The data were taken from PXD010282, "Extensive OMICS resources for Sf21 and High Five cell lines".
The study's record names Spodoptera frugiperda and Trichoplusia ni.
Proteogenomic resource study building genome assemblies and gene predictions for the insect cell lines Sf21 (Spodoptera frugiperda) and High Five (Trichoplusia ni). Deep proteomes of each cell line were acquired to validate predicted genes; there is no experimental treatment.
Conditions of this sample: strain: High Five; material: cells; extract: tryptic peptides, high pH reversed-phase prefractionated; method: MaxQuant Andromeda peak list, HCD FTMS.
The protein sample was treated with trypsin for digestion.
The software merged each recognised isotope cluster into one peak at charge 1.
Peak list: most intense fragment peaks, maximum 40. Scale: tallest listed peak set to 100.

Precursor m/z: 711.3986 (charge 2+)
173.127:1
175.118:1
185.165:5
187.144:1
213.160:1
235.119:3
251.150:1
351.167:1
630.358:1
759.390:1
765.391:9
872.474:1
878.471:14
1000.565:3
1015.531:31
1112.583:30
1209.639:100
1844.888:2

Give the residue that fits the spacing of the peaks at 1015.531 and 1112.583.
The gap comes to 97.052. The residue that fits is proline (P), residue mass 97.053.

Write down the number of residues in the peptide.
12 residues long.

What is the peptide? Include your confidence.
IVPPHLNAEIYR (0.99)

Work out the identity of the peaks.
- y10, 1209.64
- y8, 1015.53
- y9, 1112.58
- y7, 878.47
- y6, 765.39
- a2, 185.17
- int(PH), 235.12
- y1, 175.12
- int(HL), 251.15
- b2, 213.16

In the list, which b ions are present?
b2.

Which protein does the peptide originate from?
Methylosome protein 50-like (LOC118266892, A0A9R0D0W6, Spodoptera frugiperda), residues 7 to 18; the same sequence is also encoded elsewhere (other genes: 2).